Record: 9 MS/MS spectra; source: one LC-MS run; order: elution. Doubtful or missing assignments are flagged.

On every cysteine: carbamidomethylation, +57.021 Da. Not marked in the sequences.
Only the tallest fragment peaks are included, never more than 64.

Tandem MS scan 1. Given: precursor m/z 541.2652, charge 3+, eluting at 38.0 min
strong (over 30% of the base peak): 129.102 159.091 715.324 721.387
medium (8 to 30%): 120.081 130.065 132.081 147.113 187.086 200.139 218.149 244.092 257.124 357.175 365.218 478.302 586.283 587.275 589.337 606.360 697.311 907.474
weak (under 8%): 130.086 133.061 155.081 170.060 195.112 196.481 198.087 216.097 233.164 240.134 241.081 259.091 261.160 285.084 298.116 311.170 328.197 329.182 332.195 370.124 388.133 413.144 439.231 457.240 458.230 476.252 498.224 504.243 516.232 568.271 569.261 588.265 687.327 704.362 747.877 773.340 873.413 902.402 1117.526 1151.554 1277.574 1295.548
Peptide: GAAKEEEWN[+0.9840]QLFAK
Probability: 98%
Alternative assignments: none
PTMs: deamidation on N9
Mass error: -2.8 ppm
Backbone bonds with an ion: 10 of 13
Marked peaks: y1 +K 147.113 | y2 +A 218.149 | y3 +F 365.218 | y4 +L 478.302 | y5 +Q 606.360 | y6 +N[+0.9840] 721.387 | y7 +W 907.474 | b4 328.197 | b5 +E 457.240 | b6 +E 586.283 | b7 +E 715.324 | y1-18 129.102 | y1-17 130.086 | y2-18 200.139 | y5-17 589.337 | y6-17 704.362 | y10-17 1277.574 | b4-17 311.170 | b5-18 439.231 | b6-18 568.271 | b6-17 569.261 | b7-18 697.311 | a7 687.327 | N[+0.9840]Q-28 internal 216.097 | LF-28 internal 233.164 | EE-18 internal 241.081 | N[+0.9840]Q internal 244.092 | EE internal 259.091 | LF internal 261.160 | AKE internal 329.182 | LFA internal 332.195 | N[+0.9840]QL internal 357.175 | EEE-18 internal 370.124 | EEE internal 388.133 | N[+0.9840]QLF internal 504.243 | KEEE internal 516.232 | imm(F) 120.081 | imm(W) 159.091

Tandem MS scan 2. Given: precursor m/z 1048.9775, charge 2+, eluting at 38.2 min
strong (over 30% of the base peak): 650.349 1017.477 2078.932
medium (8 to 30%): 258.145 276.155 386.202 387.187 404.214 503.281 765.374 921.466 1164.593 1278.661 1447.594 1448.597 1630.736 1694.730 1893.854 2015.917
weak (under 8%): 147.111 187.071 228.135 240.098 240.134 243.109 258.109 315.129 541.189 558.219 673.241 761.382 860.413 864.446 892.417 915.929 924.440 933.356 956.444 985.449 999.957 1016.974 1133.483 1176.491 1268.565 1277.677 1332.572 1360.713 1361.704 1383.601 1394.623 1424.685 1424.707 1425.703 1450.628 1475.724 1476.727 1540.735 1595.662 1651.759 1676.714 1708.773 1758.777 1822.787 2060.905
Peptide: GEQNEDM[+15.9949]LDKGVDFVQEK
Probability: 75%
Alternative assignments: something else (prob. 25%)
Marked peaks: y1 +K 147.111 | y2 +E 276.155 | y3 +Q 404.214 | y4 +V 503.281 | y5 +F 650.349 | y6 +D 765.374 | y7 +V 864.446 | y8 +G 921.466 | y10 +DK 1164.593 | y11 +L 1277.677 | y12 +M[+15.9949] 1424.707 | b2 +GE 187.071 | b3 +Q 315.129 | b5 +NE 558.219 | b6 +D 673.241 | b8 +M[+15.9949]L 933.356 | b10 +DK 1176.491 | b12 +GV 1332.572 | b13 +D 1447.594 | y2-18 258.145 | y3-18 386.202 | y3-17 387.187 | y12-64 1360.713 | y14-17 1651.759 | y16-17 1893.854 | b5-17 541.189 | b12-64 1268.565 | b13-64 1383.601 | b15-17 1676.714 | parent-64^2+ 1016.974 | VQ internal 228.135 | EQ-18 internal 240.098 | QN internal 243.109 | EQ internal 258.109 | y12 M+1 1425.703 | b13 M+1 1448.597

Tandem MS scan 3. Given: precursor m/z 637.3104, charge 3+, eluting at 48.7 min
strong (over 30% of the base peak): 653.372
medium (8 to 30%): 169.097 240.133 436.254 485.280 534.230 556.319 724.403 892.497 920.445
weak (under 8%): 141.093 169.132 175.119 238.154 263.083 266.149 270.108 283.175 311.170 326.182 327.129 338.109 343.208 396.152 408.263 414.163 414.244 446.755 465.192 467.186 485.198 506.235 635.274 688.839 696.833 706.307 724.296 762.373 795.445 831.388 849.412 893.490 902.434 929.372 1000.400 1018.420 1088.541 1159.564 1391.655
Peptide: LGS[+79.9663]PVPGDGSAPAAPAAAPAR
Probability: 95%
Alternative assignments: none
PTMs: phosphorylation on S3
Mass error: -0.1 ppm
Backbone bonds with an ion: 11 of 20
Marked peaks: y1 +R 175.119 | y3 +PA 343.208 | y4 +A 414.244 | y5 +A 485.280 | y6 +A 556.319 | y7 +P 653.372 | y8 +A 724.403 | y9 +A 795.445 | y10 +P 892.497 | y10^2+ 446.755 | b3 +LGS[+79.9663] 338.109 | b5 +PV 534.230 | b11 1018.420 | y3-17 326.182 | b3-98 240.133 | b5-98 436.254 | b9-98 762.373 | b10-98 849.412 | b10-18 929.372 | b11-98 920.445 | b11-18 1000.400 | b13-98 1088.541 | b14-98 1159.564 | a5 506.235 | AP internal 169.097 | PGD internal 270.108 | APAA internal 311.170 | PGDG internal 327.129 | PGDGS internal 414.163 | PGDGSA internal 485.198

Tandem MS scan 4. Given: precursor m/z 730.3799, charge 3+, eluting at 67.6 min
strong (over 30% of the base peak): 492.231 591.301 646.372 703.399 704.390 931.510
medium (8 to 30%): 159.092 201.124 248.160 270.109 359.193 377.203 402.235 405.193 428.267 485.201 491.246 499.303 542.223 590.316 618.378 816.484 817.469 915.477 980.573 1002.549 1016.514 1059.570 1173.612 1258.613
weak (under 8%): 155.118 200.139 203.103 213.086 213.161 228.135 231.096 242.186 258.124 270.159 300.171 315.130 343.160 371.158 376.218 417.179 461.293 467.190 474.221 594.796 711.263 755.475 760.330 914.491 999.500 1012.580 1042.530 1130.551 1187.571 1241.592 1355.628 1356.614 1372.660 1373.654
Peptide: KIWAFGPDTNGANLLVDQ[+0.9840]TK
Probability: 90%
Alternative assignments: none
PTMs: deamidation on Q18
Mass error: +0.7 ppm
Backbone bonds with an ion: 16 of 19
Marked peaks: y2 +TK 248.160 | y3 +Q[+0.9840] 377.203 | y4 +D 492.231 | y5 +V 591.301 | y6 +L 704.390 | y7 +L 817.469 | y8 +N 931.510 | y9 +A 1002.549 | y10 +G 1059.570 | y11 +N 1173.612 | b2 +KI 242.186 | b3 +W 428.267 | b4 +A 499.303 | b5 +F 646.372 | b6 +G 703.399 | b8 +PD 915.477 | b9 +T 1016.514 | b10 +N 1130.551 | b11 +G 1187.571 | b12 +A 1258.613 | b13 +N 1372.660 | y3-18 359.193 | y4-18 474.221 | y8-17 914.491 | y10-17 1042.530 | b9-17 999.500 | b12-17 1241.592 | b13-17 1355.628 | a5 618.378 | NL-28 internal 200.139 | Q[+0.9840]T-28 internal 203.103 | PD internal 213.086 | LV internal 213.161 | NL internal 228.135 | Q[+0.9840]T internal 231.096 | WA internal 258.124 | GPD internal 270.109 | IW internal 300.171 | GPDT internal 371.158 | WAF internal 405.193 | FGPD internal 417.179 | PDTNG internal 485.201 | imm(W) 159.092

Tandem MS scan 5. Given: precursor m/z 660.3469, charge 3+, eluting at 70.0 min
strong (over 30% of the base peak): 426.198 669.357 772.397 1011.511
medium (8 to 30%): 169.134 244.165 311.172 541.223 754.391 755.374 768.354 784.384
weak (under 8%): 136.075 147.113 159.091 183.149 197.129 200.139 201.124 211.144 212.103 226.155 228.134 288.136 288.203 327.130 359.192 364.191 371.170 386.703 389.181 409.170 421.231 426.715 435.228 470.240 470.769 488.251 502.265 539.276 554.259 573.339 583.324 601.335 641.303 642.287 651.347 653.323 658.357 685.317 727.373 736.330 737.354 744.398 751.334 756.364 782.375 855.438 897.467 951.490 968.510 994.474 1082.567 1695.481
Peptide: IPW[+3.9949]TVGNPVNIDPNVDPK
Probability: 85%
Alternative assignments: something else (prob. 15%)
PTMs: oxidation to kynurenine on W3
Mass error: +1.5 ppm
Backbone bonds with an ion: 12 of 17
Marked peaks: y1 +K 147.113 | y2 +P 244.165 | y3 +D 359.192 | y6 +PNV 669.357 | y7 +D 784.384 | y8 +I 897.467 | y9 +N 1011.511 | b2 +IP 211.144 | b4 +W[+3.9949]T 502.265 | b5 +V 601.335 | b6 +G 658.357 | b7 +N 772.397 | b10 +PVN 1082.567 | y2-18 226.155 | y6-18 651.347 | b5-18 583.324 | b7-18 754.391 | b7-17 755.374 | b9-17 951.490 | a2 183.149 | a5 573.339 | PV-28 internal 169.134 | PV internal 197.129 | NI-28 internal 200.139 | TV internal 201.124 | NP internal 212.103 | NI internal 228.134 | PW[+3.9949] internal 288.136 | NPV internal 311.172 | DPN internal 327.130 | PW[+3.9949]T-18 internal 371.170 | PW[+3.9949]T internal 389.181 | DPNV internal 426.198 | PW[+3.9949]TV internal 488.251 | imm(W) 159.091

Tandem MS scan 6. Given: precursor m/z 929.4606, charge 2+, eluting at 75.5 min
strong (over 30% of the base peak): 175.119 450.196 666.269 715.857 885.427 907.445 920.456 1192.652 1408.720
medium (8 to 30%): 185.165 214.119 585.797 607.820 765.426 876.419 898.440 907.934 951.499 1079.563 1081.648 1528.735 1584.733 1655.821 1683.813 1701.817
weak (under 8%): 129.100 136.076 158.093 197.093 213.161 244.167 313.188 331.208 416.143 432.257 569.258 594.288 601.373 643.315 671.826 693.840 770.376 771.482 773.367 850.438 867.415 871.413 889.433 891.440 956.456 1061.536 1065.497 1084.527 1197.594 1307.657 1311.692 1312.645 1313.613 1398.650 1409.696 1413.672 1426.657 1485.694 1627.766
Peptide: VNVDTDLQWGYLTGVR with a sodium ion in place of a proton (+21.982 Da); the site is not settled
Probability: 90%
Alternative assignments: none
Marked peaks: y1 +R 175.119 | y3 +GV 331.208 | y4 +T 432.257 | y7 +GYL 765.426 | y8 +W 951.499 | y9 +Q 1079.563 | y10 +L 1192.652 | y11 +D 1307.657 | y12 +T 1408.720 | y13^2+ +D[+21.9819] 773.367 | b2 +VN 214.119 | b3 +V 313.188 | b4 +D[+21.9819] 450.196 | b6 +TD 666.269 | b12 1426.657 | b14 +TG 1584.733 | b15 +V 1683.813 | y1-17 158.093 | y14-17 1627.766 | y15-17^2+ 871.413 | b2-17 197.093 | parent-18^2+ 920.456 | imm(Y) 136.076

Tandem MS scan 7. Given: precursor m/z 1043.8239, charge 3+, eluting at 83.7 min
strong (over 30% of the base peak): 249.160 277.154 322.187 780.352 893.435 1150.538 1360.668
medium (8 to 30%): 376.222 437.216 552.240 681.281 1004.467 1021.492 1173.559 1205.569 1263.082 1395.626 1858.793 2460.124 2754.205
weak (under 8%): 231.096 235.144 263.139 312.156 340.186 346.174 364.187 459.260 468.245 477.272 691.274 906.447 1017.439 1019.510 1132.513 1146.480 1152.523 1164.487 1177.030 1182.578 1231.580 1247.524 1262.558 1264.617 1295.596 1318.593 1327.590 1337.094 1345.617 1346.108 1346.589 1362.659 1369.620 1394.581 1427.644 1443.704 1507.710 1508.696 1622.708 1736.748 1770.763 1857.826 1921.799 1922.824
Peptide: IYVTEN[+0.9840]GTSLKGENDM[+15.9949]PLEQIVEDDFR
Probability: 25%
Alternative assignments: IYVTENGTSLKGEN[+0.9840]DM[+15.9949]PLEQIVEDDFR (prob. 15%); something else (prob. 60%)
Same sequence; the site is what is uncertain.
Marked peaks (first sequence): y2 +FR 322.187 | y3 +D 437.216 | y4 +D 552.240 | y5 +E 681.281 | y6 +V 780.352 | y7 +I 893.435 | y8 +Q 1021.492 | y9 +E 1150.538 | y11 +PL 1360.668 | y13 +DM[+15.9949] 1622.708 | y14 +N 1736.748 | y16 +GE 1922.824 | y22^2+ 1262.558 | y24 +TE 2754.205 | y26^2+ +YV 1508.696 | b2 +IY 277.154 | b3 +V 376.222 | b4 +T 477.272 | b12 1264.617 | b14 +EN 1507.710 | y8-17 1004.467 | y9-18 1132.513 | y12-64 1443.704 | y17-17^2+ 1017.439 | y23-17^2+ 1318.593 | b4-18 459.260 | b25-18^2+ 1395.626 | a2 249.160 | TE internal 231.096 | YV-28 internal 235.144 | YV internal 263.139 | PLE internal 340.186 | YVT-18 internal 346.174 | YVT internal 364.187 | PLEQ internal 468.245

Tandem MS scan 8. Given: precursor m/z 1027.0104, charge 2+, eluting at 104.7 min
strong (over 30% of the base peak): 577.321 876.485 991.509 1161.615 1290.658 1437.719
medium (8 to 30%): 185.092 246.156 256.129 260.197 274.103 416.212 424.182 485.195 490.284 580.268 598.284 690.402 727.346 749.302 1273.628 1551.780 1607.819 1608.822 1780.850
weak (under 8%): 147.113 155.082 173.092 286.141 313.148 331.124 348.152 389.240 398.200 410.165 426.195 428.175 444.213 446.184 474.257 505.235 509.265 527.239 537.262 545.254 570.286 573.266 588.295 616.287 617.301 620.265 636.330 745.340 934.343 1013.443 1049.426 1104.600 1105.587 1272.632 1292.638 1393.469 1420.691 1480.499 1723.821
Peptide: ATTGDGLFEGLDWLSTELK
Probability: 99%
Alternative assignments: none
PTMs: none
Mass error: +0.5 ppm
Backbone bonds with an ion: 14 of 18
Peptide ends: one end was not made by the enzyme
Marked peaks: y1 +K 147.113 | y2 +L 260.197 | y3 +E 389.240 | y4 +T 490.284 | y5 +S 577.321 | y6 +L 690.402 | y7 +W 876.485 | y8 +D 991.509 | y9 +L 1104.600 | y10 +G 1161.615 | y11 +E 1290.658 | y12 +F 1437.719 | y14 +GL 1607.819 | b2 +AT 173.092 | b5 +TGD 446.184 | b7 +GL 616.287 | y11-18 1272.632 | y11-17 1273.628 | y12-17 1420.691 | b2-18 155.082 | b3-18 256.129 | b4-18 313.148 | b5-18 428.175 | b6-18 485.195 | b7-18 598.284 | b8-18 745.340 | a7 588.295 | TGD internal 274.103 | DGL internal 286.141 | TGDG internal 331.124 | y14 M+1 1608.822

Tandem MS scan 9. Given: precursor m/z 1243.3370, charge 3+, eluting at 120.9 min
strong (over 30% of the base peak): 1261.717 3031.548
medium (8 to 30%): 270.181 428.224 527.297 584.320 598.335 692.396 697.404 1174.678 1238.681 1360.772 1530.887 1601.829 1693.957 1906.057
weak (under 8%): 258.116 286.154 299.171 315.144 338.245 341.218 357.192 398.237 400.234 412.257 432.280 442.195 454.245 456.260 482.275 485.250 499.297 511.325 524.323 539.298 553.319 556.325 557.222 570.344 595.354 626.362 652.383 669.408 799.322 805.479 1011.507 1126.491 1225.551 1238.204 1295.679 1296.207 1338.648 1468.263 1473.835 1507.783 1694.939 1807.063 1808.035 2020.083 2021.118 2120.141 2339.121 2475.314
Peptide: AVVWAGLPSQEN[+0.9840]GNALVDVLYGLVSPSGKLPYTIAK
Probability: 70%
Alternative assignments: AVVWAGLPSQENGN[+0.9840]ALVDVLYGLVSPSGKLPYTIAK (prob. 15%); something else (prob. 15%)
Same sequence; the site is what is uncertain.
Marked peaks (first sequence): y4 432.280 | y5 +Y 595.354 | y6 +P 692.396 | y7 +L 805.479 | y11 1174.678 | y12 +S 1261.717 | y13 +V 1360.772 | y15 +GL 1530.887 | y16 +Y 1693.957 | y17 +L 1807.063 | y19 +DV 2021.118 | y24^2+ 1238.204 | y29 3031.548 | b3 +AVV 270.181 | b4 +W 456.260 | b5 +A 527.297 | b6 +G 584.320 | b7 +L 697.404 | y29-17^2+ 1507.783 | a6 556.325 | a7 669.408 | VW internal 286.154 | NAL internal 299.171 | WAG internal 315.144 | VWA internal 357.192 | NALV internal 398.237 | PSQE internal 442.195 | PSQEN[+0.9840] internal 557.222

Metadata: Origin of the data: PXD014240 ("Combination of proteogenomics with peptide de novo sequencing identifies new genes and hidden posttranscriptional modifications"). The material is from Sordaria macrospora. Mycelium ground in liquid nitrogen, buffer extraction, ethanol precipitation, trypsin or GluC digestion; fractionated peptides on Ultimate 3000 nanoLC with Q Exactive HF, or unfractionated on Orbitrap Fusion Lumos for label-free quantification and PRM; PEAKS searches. Recorded for this sample: strain: R19027 (wild type); genotype: wild type; genome: PRJNA391581; material: mycelium; time: 7 days; medium: BMM liquid medium; method: trypsin digestion, pH 8. Proteins were digested with trypsin.